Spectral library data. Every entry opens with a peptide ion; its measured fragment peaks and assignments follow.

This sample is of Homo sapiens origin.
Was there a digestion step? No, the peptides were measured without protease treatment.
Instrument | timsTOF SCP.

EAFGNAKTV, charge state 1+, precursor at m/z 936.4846
319.142 ... 28 <internal-FGN>
330.165 ... 16
347.229 ... 19 <y3>
354.181 ... 9
362.184 ... 18
371.212 ... 8
390.175 ... 14 <internal-AFGN>
418.266 ... 35 <y4>
472.254 ... 8
501.253 ... 10
505.256 ... 11
518.273 ... 13
545.243 ... 10
563.261 ... 16
572.249 ... 26 <b6-H2O>
573.231 ... 48 <b6-NH3>
589.335 ... 33 <y6>
590.258 ... 65 <b6>
665.306 ... 10
668.312 ... 14
696.313 ... 28
700.335 ... 11 <b7-H2O>
701.330 ... 17 <b7-NH3>
718.360 ... 46 <b7>
736.394 ... 45 <y7>
780.414 ... 8
783.386 ... 9
801.386 ... 25 <b8-H2O>
807.437 ... 12 <y8>
809.400 ... 27
819.401 ... 51 <b8>
852.527 ... 17
874.545 ... 10
891.478 ... 11
893.532 ... 16
900.470 ... 9
901.455 ... 18
909.465 ... 17
918.472 ... 100 <p-H2O>
938.499 ... 99
Estimated confidence: 99%

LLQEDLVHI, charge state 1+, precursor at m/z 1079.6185
269.162 ... 65 <y2>
368.232 ... 34 <y3>
373.138 ... 26 <internal-QED>
430.250 ... 9
451.212 ... 9
457.231 ... 14 <internal-EDLV>
468.209 ... 9
469.172 ... 14
471.248 ... 24
481.315 ... 25 <y4>
485.284 ... 13
486.224 ... 57 <internal-LQED>
514.245 ... 13
554.341 ... 10
566.295 ... 11
567.373 ... 11
581.296 ... 10 <b5-H2O>
582.280 ... 42 <b5-NH3>
584.331 ... 15
585.288 ... 10
596.344 ... 15 <y5>
599.308 ... 100 <b5>
684.402 ... 23 <a6>
698.374 ... 30
712.386 ... 36 <b6>
725.386 ... 12 <y6>
767.470 ... 9
783.464 ... 16 <a7>
793.452 ... 15 <b7-H2O>
795.454 ... 9
811.458 ... 17 <b7>
835.438 ... 12 <y7-H2O>
853.443 ... 11 <y7>
903.510 ... 12
948.518 ... 25 <b8>
966.532 ... 10 <y8>
982.664 ... 15
1053.736 ... 36
1061.589 ... 11
1081.725 ... 52
Estimated confidence: 99%

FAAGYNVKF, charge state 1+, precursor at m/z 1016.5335
347.173 ... 24 <b4>
406.184 ... 29
411.210 ... 16
434.209 ... 29 <internal-GYNV>
466.216 ... 13
477.249 ... 30
482.243 ... 30 <a5>
488.214 ... 18
488.286 ... 13
505.253 ... 16
507.294 ... 32 <y4>
510.241 ... 13 <b5>
531.259 ... 15
536.228 ... 19
559.271 ... 15
579.255 ... 57
596.286 ... 26 <a6>
606.271 ... 18 <b6-H2O>
607.280 ... 35
616.314 ... 19
624.281 ... 52 <b6>
629.342 ... 15
652.321 ... 50
678.321 ... 71
688.311 ... 15
695.353 ... 50 <a7>
706.319 ... 18 <b7-NH3>
723.349 ... 100 <b7>
727.380 ... 32 <y6>
773.442 ... 13
781.403 ... 13
798.411 ... 39 <y7>
830.442 ... 16
851.445 ... 18 <b8>
870.458 ... 16
900.447 ... 17
987.562 ... 19
999.530 ... 33
1000.592 ... 19
1018.699 ... 47
Estimated confidence: 99%